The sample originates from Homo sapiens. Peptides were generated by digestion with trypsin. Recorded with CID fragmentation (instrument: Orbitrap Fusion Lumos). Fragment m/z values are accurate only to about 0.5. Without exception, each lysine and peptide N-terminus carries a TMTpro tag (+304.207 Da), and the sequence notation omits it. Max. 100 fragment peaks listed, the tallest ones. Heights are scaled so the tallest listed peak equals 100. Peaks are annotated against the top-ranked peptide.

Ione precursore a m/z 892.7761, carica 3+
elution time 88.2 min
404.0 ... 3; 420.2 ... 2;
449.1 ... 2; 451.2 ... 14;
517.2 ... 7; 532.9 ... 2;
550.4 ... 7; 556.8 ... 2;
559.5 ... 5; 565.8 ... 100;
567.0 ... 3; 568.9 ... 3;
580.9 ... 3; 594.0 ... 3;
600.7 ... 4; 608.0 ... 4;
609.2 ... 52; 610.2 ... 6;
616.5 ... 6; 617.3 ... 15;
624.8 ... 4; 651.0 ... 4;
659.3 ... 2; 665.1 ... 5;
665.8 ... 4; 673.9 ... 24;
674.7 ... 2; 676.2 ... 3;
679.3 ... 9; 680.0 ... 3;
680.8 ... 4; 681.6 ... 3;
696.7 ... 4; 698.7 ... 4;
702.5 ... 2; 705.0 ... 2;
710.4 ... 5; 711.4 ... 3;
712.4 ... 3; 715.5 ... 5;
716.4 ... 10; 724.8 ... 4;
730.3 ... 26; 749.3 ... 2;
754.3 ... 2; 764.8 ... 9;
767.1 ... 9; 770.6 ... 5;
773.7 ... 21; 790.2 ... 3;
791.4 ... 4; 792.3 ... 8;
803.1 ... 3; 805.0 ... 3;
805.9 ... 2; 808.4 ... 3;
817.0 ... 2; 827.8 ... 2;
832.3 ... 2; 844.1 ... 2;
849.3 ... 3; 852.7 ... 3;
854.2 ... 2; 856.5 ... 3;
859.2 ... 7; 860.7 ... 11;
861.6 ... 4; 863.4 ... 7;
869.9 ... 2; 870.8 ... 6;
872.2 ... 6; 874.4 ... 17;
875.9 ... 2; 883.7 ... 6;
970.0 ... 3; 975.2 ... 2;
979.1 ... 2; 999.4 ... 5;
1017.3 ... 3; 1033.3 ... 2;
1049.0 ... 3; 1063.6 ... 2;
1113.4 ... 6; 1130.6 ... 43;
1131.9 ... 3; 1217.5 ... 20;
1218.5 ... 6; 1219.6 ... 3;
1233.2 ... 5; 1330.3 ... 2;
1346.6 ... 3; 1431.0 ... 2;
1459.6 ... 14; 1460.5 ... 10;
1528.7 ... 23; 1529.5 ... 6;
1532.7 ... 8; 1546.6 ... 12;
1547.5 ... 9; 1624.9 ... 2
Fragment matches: none
Ranking: no reliable match